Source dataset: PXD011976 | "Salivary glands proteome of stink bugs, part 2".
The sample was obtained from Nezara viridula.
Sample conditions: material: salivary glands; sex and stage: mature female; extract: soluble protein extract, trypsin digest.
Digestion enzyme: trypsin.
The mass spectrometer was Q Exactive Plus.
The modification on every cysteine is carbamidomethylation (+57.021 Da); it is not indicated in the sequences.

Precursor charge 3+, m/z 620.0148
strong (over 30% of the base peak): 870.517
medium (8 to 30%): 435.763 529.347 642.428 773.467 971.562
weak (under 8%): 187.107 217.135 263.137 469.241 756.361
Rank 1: VSMIAGGTGITPMLQLIR
Confidence: high
Share of listed intensity explained: 92%
Cleavages seen: 6 of 17
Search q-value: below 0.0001
Precursor neutral mass: 1857.023 Da
Stretches of unproven order: V1-S2, M3-I10, Q15-R18
Fragment annotation:
- 187.107: b2
- 435.763: y7++
- 529.347: y4
- 642.428: y5
- 756.361: b9-H2O
- 773.467: y6
- 870.517: y7
- 971.562: y8